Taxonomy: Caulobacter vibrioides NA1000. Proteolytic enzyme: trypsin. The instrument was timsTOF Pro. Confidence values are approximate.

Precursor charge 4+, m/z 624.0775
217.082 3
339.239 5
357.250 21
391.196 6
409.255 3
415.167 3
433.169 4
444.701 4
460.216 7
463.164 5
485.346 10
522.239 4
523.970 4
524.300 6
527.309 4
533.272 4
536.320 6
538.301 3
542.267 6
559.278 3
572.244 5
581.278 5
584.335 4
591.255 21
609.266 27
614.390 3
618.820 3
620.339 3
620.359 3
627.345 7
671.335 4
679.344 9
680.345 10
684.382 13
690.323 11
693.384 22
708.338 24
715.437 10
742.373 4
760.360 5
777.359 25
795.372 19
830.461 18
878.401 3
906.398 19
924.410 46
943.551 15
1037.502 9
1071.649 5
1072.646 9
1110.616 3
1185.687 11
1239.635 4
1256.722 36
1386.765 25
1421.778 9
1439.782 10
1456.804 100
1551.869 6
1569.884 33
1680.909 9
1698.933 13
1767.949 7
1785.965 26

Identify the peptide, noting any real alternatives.
KFDMSVSELAEANKLDTEKPLK (99%)

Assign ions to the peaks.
{"SE internal": 217.082, "y3-H2O": 339.239, "y3": 357.250, "b3": 391.196, "y4": 485.346, "b4": 522.239, "y14(3+)": 523.970, "y14(3+) M+1": 524.300, "y9(2+)": 536.320, "a5": 581.278, "y10-H2O(2+)": 584.335, "b5-H2O": 591.255, "b5": 609.266, "y5": 614.390, "y11-NH3(2+)": 620.359, "a6": 680.345, "y12-H2O(2+)": 684.382, "b6-H2O": 690.323, "y12(2+)": 693.384, "b6": 708.338, "y6": 715.437, "b7-H2O": 777.359, "b7": 795.372, "y7": 830.461, "b8-H2O": 906.398, "b8": 924.410, "y8": 943.551, "b9": 1037.502, "y9": 1071.649, "y10": 1185.687, "y11": 1256.722, "y13-NH3": 1439.782, "y13": 1456.804, "y14-H2O": 1551.869, "y14": 1569.884, "y15-H2O": 1680.909, "y15": 1698.933, "y16-H2O": 1767.949, "y16": 1785.965}

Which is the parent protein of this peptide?
Cell division protein DipM (dipM, A0A0H3C9Q9), residues 311 to 332.